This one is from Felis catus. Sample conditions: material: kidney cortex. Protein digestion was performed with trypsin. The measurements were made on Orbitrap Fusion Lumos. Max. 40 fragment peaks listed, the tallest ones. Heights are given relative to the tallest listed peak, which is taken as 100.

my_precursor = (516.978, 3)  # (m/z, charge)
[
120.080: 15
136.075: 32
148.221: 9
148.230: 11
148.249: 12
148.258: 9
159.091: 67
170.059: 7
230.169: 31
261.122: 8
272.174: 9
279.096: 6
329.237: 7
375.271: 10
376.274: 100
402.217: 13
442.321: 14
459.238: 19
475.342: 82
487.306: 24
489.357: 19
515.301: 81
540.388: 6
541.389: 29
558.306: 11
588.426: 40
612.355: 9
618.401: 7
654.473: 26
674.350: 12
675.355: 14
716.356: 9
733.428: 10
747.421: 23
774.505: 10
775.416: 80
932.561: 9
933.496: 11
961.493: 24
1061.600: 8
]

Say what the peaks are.
376.27 [y1], 475.34 [y2], 588.43 [y3], 774.51 [y4], 402.22 [b2], 515.30 [b3], 612.36 [b4], 775.42 [b5], 961.49 [b6], 487.31 [a3], 747.42 [a5], 933.50 [a6], 261.12 [internal PY], 136.08 [imm Y], 159.09 [imm W], 230.17 [intact tag]

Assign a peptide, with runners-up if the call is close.
[TMT6plex]-DGIPYWIVK[TMT6plex] 99%